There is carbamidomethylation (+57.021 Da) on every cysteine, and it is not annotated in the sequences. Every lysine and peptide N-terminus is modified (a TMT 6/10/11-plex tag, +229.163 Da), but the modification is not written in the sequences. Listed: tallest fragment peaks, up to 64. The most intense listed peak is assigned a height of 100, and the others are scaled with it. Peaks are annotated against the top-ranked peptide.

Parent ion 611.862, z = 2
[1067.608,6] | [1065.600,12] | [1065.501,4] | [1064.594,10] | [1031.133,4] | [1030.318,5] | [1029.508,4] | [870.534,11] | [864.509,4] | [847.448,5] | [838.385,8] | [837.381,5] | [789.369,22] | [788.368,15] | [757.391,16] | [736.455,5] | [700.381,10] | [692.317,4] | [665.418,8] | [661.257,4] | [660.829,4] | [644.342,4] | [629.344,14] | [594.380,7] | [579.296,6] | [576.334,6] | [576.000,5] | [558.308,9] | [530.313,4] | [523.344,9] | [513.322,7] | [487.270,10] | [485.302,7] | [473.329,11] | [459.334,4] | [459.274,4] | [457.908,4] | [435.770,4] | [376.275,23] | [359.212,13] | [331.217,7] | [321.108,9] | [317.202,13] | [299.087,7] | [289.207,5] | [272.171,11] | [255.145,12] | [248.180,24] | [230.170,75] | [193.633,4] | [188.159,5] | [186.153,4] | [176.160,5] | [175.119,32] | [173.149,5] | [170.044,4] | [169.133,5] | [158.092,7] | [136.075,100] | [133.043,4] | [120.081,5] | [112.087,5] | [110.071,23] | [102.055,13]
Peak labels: 102.06 (E immonium), 120.08 (F immonium), 230.17 (whole tag), 331.22 (a1), 359.21 (b1), 376.28 (y1), 459.27 (a2), 487.27 (b2), 523.34 (y2), 530.31 (a3), 558.31 (b3), 594.38 (y3), 629.34 (b4), 665.42 (y4), 700.38 (b5), 736.46 (y5), 847.45 (b6), 864.51 (y6)
ID: EQAAAFK - 99%
Modified residues: only the fixed ones
Calculated monoisotopic mass: 1221.7123 Da
Cleavages seen: 6 of 6
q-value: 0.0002
Protein's organism: Mus musculus
Order taken from the database: none

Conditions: Source species: Mus musculus. Experimental condition: material: primary lung fibroblasts; tmt channels: control, hypoosmotic, hyperosmotic, low temperature, high temperature (duplicates) mixed in one run. Proteins were digested with trypsin. Acquired on Q Exactive with HCD.